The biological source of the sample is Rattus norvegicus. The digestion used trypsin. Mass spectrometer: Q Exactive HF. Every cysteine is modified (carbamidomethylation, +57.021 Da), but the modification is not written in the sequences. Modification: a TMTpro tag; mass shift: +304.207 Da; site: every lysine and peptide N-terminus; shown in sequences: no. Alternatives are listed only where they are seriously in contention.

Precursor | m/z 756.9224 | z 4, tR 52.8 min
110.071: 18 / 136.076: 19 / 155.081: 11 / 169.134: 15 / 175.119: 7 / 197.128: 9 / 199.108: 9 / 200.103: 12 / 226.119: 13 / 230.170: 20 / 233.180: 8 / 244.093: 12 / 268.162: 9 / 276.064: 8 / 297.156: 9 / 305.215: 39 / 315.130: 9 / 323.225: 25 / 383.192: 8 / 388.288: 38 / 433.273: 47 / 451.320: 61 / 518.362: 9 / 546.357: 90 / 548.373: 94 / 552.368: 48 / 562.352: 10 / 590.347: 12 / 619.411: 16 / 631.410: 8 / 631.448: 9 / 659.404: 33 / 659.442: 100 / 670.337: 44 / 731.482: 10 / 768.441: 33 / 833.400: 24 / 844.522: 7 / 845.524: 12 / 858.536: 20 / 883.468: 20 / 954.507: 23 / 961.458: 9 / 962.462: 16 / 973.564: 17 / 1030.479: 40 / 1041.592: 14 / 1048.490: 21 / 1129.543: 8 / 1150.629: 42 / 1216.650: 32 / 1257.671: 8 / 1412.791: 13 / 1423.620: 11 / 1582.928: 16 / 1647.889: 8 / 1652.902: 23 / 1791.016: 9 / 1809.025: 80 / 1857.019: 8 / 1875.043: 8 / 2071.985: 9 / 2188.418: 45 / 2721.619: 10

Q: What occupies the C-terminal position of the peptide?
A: The residue is lysine (K).

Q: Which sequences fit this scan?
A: QLIAQDNEPEKPVADSETK
Posterior probability: 0.99

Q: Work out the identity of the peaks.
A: 169.134 (PV-CO internal), 197.128 (PV internal), 200.103 (AQ internal), 244.093 (QD internal), 305.215 (tag ion), 315.130 (AQD internal), 383.192 (PVAD internal), 433.273 (b1), 451.320 (y1), 518.362 (a2), 546.357 (b2), 552.368 (y2), 562.352 (EK internal), 631.448 (a3), 659.404 (PEK internal), 659.442 (b3), 768.441 (y4), 858.536 (b5), 883.468 (y5), 954.507 (y6), 973.564 (b6), 1150.629 (y8), 1216.650 (b8), 1582.928 (y9), 1791.016 (y11-H2O), 1809.025 (y11), 1875.043 (b11)

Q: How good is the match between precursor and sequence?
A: The calculated m/z is 756.9222, so the error is +0.3 ppm.

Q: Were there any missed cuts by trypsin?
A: None.

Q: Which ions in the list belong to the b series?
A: b1, b2, b3, b5, b6, b8 and b11.